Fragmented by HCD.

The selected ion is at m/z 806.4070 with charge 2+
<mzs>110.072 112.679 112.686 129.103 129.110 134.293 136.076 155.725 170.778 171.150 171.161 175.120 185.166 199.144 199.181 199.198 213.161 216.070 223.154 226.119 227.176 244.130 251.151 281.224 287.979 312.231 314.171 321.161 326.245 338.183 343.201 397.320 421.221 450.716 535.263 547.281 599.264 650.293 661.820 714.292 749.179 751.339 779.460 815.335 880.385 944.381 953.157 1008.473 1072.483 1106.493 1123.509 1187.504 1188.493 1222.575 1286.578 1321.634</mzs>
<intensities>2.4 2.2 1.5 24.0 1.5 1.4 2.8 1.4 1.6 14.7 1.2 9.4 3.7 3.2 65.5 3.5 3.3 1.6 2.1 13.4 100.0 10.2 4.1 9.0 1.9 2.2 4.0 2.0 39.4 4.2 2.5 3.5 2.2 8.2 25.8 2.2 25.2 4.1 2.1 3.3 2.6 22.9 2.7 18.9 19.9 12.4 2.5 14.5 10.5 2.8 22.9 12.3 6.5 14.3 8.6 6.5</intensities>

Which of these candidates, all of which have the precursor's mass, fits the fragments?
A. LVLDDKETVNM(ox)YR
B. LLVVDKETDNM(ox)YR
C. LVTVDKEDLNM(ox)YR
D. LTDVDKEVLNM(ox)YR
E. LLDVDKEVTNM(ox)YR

B. Compare the matched b and y ions: 6 for A, 11 for B, 4 for C, 3 for D and 4 for E.

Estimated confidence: 0.99
Matched peaks: 136.076 -> imm. Y | 171.150 -> int(VV-CO) | 175.120 -> y1 | 185.166 -> int(LV-CO) | 199.144 -> int(VV) | 199.181 -> a2 | 213.161 -> int(LV) | 227.176 -> b2 | 244.130 -> int(DK) | 312.231 -> int(LVV) | 314.171 -> int(VVD) | 321.161 -> y2-NH3 | 326.245 -> b3 | 338.183 -> y2 | 343.201 -> int(VDK) | 421.221 -> y3-CH4SO | 535.263 -> y4-CH4SO | 599.264 -> y4 | 650.293 -> y5-CH4SO | 714.292 -> y5 | 751.339 -> y6-CH4SO | 779.460 -> b7-H2O | 815.335 -> y6 | 880.385 -> y7-CH4SO | 944.381 -> y7 | 1008.473 -> y8-CH4SO | 1072.483 -> y8 | 1123.509 -> y9-CH4SO | 1187.504 -> y9 | 1222.575 -> y10-CH4SO | 1286.578 -> y10 | 1321.634 -> y11-CH4SO